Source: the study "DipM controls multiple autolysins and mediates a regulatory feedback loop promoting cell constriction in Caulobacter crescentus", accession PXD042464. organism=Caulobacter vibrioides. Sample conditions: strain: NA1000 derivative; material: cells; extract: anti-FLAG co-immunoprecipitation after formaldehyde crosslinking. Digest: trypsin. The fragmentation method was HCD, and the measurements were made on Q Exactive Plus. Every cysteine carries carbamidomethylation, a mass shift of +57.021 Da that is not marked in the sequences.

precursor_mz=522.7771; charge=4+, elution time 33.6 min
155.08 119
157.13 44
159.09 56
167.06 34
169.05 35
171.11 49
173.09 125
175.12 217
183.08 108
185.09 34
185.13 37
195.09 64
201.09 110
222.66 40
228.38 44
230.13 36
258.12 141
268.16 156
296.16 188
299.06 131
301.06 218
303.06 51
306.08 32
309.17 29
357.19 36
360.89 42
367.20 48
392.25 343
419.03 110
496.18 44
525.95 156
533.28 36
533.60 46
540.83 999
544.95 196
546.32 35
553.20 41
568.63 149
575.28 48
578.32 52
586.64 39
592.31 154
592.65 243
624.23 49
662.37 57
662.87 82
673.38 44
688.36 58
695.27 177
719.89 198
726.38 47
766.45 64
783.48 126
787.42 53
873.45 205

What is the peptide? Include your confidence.
EAIAAGHDQDPSIPLELRR
Match probability: 99%

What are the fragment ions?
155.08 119 none
157.13 44 internal AI-CO
159.09 56 none
167.06 34 none
169.05 35 none
171.11 49 none
173.09 125 a2
175.12 217 y1
183.08 108 b2-H2O
185.09 34 internal PS
185.13 37 internal AI
195.09 64 internal GH
201.09 110 b2
222.66 40 y3^2+
228.38 44 none
230.13 36 none
258.12 141 none
268.16 156 none
296.16 188 b3-H2O
299.06 131 none
301.06 218 none
303.06 51 none
306.08 32 none
309.17 29 none
357.19 36 none
360.89 42 y9^3+
367.20 48 b4-H2O
392.25 343 y6^2+
419.03 110 none
496.18 44 internal HDQD
525.95 156 y13^3+
533.28 36 none
533.60 46 none
540.83 999 y9^2+
544.95 196 y14^3+
546.32 35 none
553.20 41 none
568.63 149 y15^3+
575.28 48 none
578.32 52 none
586.64 39 none
592.31 154 y16^3+
592.65 243 y16^3+ isotope
624.23 49 none
662.37 57 y11^2+
662.87 82 y11^2+ isotope
673.38 44 none
688.36 58 none
695.27 177 none
719.89 198 y12^2+
726.38 47 none
766.45 64 y6-NH3
783.48 126 y6
787.42 53 none
873.45 205 none

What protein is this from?
DUF924 domain-containing protein (CCNA_02206, A0A0H3CA39), residues 92 to 110.

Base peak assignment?
Ion y9^2+ is the peak at m/z 540.83: the last 9 residues (PSIPLELRR), charge 2+.

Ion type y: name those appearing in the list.
y1, y3, y6, y9, y11, y12, y13, y14, y15 and y16.